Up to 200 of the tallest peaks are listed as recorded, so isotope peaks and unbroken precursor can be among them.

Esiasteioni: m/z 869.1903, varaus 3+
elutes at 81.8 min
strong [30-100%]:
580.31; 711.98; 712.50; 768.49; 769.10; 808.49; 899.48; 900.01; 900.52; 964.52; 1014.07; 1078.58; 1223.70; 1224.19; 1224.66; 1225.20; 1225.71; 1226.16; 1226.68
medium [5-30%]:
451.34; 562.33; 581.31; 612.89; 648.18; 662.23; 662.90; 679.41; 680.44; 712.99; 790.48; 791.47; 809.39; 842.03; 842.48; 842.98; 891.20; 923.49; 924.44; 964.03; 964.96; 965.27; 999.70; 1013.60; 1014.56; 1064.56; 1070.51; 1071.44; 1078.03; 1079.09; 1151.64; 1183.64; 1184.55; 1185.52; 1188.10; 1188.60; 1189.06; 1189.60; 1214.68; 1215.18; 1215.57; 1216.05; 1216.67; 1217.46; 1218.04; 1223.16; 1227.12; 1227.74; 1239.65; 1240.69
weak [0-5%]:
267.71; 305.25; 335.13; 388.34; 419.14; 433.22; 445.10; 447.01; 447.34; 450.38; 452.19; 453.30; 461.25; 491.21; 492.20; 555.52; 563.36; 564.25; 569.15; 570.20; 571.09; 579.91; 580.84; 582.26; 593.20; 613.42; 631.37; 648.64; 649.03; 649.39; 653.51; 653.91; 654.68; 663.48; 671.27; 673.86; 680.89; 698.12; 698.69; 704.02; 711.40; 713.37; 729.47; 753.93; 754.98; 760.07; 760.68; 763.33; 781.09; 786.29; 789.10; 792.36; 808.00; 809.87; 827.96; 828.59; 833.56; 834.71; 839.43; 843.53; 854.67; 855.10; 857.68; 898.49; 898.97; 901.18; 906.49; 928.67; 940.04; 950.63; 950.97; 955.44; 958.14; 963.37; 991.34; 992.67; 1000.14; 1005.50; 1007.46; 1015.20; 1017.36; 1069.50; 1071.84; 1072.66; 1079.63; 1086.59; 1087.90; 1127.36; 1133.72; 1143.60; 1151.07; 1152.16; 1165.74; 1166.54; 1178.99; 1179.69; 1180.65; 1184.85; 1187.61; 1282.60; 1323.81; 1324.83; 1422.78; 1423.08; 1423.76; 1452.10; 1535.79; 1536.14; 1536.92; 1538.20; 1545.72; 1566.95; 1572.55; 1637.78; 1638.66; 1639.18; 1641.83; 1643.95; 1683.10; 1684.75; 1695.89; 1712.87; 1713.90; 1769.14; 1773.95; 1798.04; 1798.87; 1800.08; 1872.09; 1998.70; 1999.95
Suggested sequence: (tmtpro)-RK(tmtpro)PFSVVLFDEVEK(tmtpro), very high, 99%
PTMs: a TMTpro tag on the N-terminus, a TMTpro tag on K2 and a TMTpro tag on K14
Calculated monoisotopic mass: 2604.5461 Da
Intensity explained: 34%
Backbone bonds with an ion: 11 of 13
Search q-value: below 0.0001
Measured neutral mass: 2604.549 Da
Order taken from the database: P3-S5
Ions assigned: 447.34 b2++ | 451.34 y1 | 452.19 y1 13C | 461.25 b1 | 562.33 y2-H2O | 563.36 y2-H2O 13C | 580.31 y2 | 612.89 b5++ | 662.90 b6++ | 679.41 y3 | 680.44 y3 13C | 711.98 b7++ | 768.49 b8++ | 790.48 y4-H2O | 808.49 y4 | 809.39 y4 13C | 842.48 b9++ | 900.01 b10++ | 906.49 y5-NH3 | 923.49 y5 | 924.44 y5 13C | 964.52 b11++ | 1014.07 b12++ | 1070.51 y6 | 1071.44 y6 13C | 1078.58 b13++ | 1183.64 y7 | 1184.55 y7 13C | 1323.81 b6 | 1324.83 b6 13C | 1712.87 y12 | 1713.90 y12 13C | 1798.04 b10 | 1798.87 b10 13C

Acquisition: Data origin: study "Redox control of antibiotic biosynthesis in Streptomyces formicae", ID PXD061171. The sample is from Streptomyces formicae. Sample conditions: material: whole-cell biomass; medium: SFM agar; time: 5 days growth. The proteins were cleaved with trypsin. The fragmentation method was CID, and the measurements were made on Orbitrap Eclipse. Low-resolution MS/MS; allow 0.5 m/z on fragment masses.